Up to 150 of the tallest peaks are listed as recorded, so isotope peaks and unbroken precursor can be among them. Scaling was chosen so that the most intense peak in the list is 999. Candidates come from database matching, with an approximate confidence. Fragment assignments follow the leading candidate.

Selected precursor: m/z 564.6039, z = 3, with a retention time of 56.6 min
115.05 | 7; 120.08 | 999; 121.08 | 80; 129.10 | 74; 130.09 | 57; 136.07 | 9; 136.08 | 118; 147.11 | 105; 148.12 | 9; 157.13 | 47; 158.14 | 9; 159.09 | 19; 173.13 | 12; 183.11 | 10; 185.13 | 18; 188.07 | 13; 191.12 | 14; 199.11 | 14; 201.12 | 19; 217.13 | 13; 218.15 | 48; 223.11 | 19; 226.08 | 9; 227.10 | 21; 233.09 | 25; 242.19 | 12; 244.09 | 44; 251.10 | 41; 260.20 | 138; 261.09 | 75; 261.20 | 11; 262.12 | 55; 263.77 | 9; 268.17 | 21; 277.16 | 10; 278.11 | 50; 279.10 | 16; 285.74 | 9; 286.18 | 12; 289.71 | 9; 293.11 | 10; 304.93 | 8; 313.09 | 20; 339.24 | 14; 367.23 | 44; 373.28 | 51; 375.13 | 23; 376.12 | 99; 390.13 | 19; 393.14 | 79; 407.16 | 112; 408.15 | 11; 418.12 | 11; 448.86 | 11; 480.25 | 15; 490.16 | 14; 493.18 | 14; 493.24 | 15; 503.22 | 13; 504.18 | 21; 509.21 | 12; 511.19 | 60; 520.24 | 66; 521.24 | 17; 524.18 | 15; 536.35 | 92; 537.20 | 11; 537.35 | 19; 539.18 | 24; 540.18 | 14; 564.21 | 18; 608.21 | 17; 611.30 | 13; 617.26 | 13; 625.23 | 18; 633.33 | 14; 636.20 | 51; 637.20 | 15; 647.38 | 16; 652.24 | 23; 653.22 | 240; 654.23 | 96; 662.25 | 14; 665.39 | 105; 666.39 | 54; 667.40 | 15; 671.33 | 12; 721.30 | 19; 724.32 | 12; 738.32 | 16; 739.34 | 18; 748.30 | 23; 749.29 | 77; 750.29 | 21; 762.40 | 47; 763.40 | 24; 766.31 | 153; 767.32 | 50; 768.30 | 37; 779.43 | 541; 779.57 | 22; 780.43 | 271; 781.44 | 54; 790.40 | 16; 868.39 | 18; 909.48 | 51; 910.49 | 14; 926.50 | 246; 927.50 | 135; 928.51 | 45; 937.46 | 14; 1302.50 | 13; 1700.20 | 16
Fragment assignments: 147.11 is y1 | 260.20 is y2 | 373.28 is y3 | 536.35 is y4 | 665.39 is y5 | 779.43 is y6 | 926.50 is y7 | 261.09 is b2 | 376.12 is b3 | 539.18 is b4 | 653.22 is b5 | 766.31 is b6 | 129.10 is y1-18 | 130.09 is y1-17 | 242.19 is y2-18 | 647.38 is y5-18 | 762.40 is y6-17 | 909.48 is y7-17 | 636.20 is b5-17 | 748.30 is b6-18 | 749.29 is b6-17 | 1302.50 is b10-17 | 233.09 is a2 | 511.19 is a4 | 625.23 is a5 | 738.32 is a6 | 226.08 is int. NE-18 | 244.09 is int. NE | 251.10 is int. N(+0.98)Y-28 | 262.12 is int. FN | 277.16 is int. YI | 278.11 is int. YN | 279.10 is int. N(+0.98)Y | 293.11 is int. EY | 393.14 is int. N(+0.98)YN | 407.16 is int. NEY | 520.24 is int. NEYI | 120.08 is imm. F | 136.08 is imm. Y | 121.08 is imm. F iso1 | 148.12 is y1 iso1 | 261.20 is y2 iso1 | 521.24 is int. NEYI iso1 | 537.35 is y4 iso1 | 637.20 is b5-17 iso1 | 654.23 is b5 iso1 | 666.39 is y5 iso1 | 667.40 is y5 iso2 | 750.29 is b6-17 iso1 | 763.40 is y6-17 iso1 | 767.32 is b6 iso1 | 780.43 is y6 iso1 | 781.44 is y6 iso2 | 910.49 is y7-17 iso1 | 927.50 is y7 iso1 | 928.51 is y7 iso2
Possible peptides:
1. MEN(+0.98)YNIFNEYILK - high
Chemical formula: C78H114N16O24S; Precursor error: -0.8 ppm; Intensity explained: 84%; Neutral mass: 1690.790 Da

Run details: organism=Homo sapiens. Proteins were digested with trypsin. Ions fragmented via HCD.